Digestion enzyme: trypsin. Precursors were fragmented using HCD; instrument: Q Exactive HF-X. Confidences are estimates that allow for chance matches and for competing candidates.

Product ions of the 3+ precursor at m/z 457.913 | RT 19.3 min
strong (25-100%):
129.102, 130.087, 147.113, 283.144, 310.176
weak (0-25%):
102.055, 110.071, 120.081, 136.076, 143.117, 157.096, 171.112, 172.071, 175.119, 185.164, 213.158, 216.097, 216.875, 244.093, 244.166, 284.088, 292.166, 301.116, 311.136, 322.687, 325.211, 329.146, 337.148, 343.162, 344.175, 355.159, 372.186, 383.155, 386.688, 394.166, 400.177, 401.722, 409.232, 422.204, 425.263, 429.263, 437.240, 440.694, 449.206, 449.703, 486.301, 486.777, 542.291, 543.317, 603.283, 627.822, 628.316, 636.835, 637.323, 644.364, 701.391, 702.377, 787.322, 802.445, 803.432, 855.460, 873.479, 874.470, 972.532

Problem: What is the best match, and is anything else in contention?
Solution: VGNEVATGTGPNKK
Chance of being right: 99%

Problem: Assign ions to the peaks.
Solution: y1 147.113; a2 129.102; y1-NH3 130.087; y9 873.479; y8 802.445; y7 701.391; y13²⁺ 636.835; internal NE 244.093; y5 543.317; internal GN 172.071; b2 157.096; y9²⁺ 437.240; y10 972.532; y6 644.364; b4 400.177; internal NEV 343.162; b4-NH3 383.155; internal VA-CO 143.117; internal VA 171.112; y11-H2O²⁺ 542.291; y4 486.301; y10²⁺ 486.777; y9-H2O 855.460; y8²⁺ 401.722; internal GTG 216.097; y6²⁺ 322.687; immonium E 102.055; a4 372.186; y13-NH3²⁺ 628.316; y13-H2O²⁺ 627.822

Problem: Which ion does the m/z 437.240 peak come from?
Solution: What appears at m/z 437.240 is y9²⁺, namely the last 9 residues (ATGTGPNKK), charge 2+.